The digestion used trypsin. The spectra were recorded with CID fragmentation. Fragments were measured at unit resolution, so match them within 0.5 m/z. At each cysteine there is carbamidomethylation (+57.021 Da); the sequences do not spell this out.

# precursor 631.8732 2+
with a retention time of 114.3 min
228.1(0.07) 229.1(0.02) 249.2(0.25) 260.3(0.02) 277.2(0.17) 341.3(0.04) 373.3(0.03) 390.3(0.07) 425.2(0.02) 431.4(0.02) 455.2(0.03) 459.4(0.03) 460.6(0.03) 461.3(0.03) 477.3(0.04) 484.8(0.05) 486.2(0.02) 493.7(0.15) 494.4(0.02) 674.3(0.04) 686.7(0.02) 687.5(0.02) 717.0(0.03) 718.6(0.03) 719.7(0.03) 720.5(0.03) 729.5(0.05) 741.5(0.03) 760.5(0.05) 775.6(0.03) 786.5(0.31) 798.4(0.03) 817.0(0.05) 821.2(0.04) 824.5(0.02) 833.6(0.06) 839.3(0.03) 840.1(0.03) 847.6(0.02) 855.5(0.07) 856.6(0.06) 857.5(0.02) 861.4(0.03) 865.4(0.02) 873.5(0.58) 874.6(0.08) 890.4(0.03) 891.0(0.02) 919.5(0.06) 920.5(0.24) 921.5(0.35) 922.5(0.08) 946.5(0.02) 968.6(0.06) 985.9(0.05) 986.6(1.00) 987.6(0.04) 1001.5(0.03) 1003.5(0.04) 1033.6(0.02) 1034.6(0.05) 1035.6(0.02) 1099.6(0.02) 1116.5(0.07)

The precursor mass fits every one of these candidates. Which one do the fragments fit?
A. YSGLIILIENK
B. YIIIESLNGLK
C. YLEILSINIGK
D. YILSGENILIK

Result: D, YILSGENILIK. The b and y ion matches total 6 for A, 13 for B, 9 for C and 15 for D.

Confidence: firm
Fragment matches: 986.6 y9+, 873.5 y8+, 786.5 y7+, 249.2 a2+, 277.2 b2+, 493.7 y9++, 874.6 y8+ iso1, 855.5 y8-H2O+, 390.3 b3+, 1116.5 b10+, 968.6 y9-H2O+, 729.5 y6+, 477.3 b4+, 987.6 y9+ iso1, 1003.5 b9+, 373.3 y3+, 459.4 b4-H2O+, 260.3 y2+